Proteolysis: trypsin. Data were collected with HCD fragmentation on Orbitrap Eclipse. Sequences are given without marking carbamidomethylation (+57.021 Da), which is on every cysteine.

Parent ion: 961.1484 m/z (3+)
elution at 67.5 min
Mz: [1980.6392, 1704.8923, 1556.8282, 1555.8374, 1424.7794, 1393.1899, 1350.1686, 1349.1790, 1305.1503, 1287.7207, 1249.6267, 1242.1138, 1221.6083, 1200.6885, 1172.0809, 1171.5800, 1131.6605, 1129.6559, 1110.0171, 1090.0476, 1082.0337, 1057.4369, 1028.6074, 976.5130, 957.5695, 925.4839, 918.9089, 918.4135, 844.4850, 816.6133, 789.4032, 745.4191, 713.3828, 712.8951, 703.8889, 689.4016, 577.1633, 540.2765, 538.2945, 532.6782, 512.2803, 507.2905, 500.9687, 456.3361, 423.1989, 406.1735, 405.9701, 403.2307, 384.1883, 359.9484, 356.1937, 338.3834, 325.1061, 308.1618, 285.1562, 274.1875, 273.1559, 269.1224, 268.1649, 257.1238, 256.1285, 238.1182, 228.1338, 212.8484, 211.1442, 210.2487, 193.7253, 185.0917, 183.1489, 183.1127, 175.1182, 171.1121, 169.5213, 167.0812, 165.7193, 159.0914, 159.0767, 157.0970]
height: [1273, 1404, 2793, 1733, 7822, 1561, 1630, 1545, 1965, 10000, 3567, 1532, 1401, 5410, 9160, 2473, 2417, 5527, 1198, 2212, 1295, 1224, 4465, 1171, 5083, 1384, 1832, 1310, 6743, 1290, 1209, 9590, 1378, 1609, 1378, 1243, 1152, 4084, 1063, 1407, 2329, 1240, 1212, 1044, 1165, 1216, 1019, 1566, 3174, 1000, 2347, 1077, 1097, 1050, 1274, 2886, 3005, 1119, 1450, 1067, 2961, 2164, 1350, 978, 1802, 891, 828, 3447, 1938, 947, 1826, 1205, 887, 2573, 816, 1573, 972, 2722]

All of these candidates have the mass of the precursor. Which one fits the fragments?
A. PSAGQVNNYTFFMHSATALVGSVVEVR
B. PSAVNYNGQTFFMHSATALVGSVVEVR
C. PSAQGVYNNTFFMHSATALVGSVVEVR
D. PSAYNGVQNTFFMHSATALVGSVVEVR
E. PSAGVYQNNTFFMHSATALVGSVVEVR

C, that is, PSAQGVYNNTFFMHSATALVGSVVEVR. Counting the matched b and y ions gives 19 for A, 17 for B, 22 for C, 17 for D and 18 for E.

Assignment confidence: 99%
Peak labels: 157.0970 (a2) | 159.0767 (int SA) | 167.0812 (b2-H2O) | 175.1182 (y1) | 185.0917 (b2) | 228.1338 (a3) | 238.1182 (b3-H2O) | 256.1285 (b3) | 257.1238 (int AQG) | 274.1875 (y2) | 285.1562 (int QGV) | 356.1937 (a4) | 384.1883 (b4) | 403.2307 (y3) | 423.1989 (b5-H2O) | 512.2803 (a6) | 540.2765 (b6) | 703.8889 (y14-H2O^2+) | 712.8951 (y14^2+) | 745.4191 (y7) | 844.4850 (y8) | 918.4135 (b17-H2O^2+) | 918.9089 (b17-NH3^2+) | 925.4839 (y17^2+) | 957.5695 (y9) | 1028.6074 (y10) | 1090.0476 (y20^2+) | 1129.6559 (y11) | 1171.5800 (y21^2+) | 1200.6885 (y12) | 1249.6267 (y23^2+) | 1287.7207 (y13) | 1305.1503 (y24-NH3^2+) | 1349.1790 (y25^2+) | 1424.7794 (y14) | 1555.8374 (y15) | 1556.8282 (y15 iso1)